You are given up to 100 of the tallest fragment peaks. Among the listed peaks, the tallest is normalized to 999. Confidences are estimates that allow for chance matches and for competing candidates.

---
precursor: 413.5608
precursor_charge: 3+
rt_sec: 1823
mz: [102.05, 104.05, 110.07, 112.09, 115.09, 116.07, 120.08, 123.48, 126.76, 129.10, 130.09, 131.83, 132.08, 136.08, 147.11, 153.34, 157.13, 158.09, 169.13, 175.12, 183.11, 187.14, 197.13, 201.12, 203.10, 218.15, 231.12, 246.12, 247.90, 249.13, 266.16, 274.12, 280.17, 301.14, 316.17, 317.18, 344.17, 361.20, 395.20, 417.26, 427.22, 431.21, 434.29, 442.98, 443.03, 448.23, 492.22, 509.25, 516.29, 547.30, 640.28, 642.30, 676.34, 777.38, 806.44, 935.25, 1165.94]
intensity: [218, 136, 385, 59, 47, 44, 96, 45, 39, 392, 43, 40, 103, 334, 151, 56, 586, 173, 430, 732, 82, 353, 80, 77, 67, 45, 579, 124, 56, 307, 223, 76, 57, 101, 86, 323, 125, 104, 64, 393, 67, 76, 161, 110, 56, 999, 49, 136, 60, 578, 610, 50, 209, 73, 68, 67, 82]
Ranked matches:
1) KHPVTEVSWR (confidence 99%)
Modified residues: none
Error: +3.1 ppm
Bond coverage: 7 of 9
Explained peaks: 102.05 [immonium E], 110.07 [immonium H], 112.09 [immonium R-NH3], 158.09 [y1-NH3], 175.12 [y1], 249.13 [b2-NH3], 266.16 [b2], 344.17 [y2-NH3], 361.20 [y2], 427.22 [int(PVTE)], 431.21 [y3-NH3], 448.23 [y3], 547.30 [y4], 676.34 [y5], 777.38 [y6]

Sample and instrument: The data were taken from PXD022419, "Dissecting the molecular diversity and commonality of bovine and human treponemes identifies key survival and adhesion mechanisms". Sample details: material: cell pellet. Protein cleavage by trypsin. Mass spectrometer used: Q Exactive.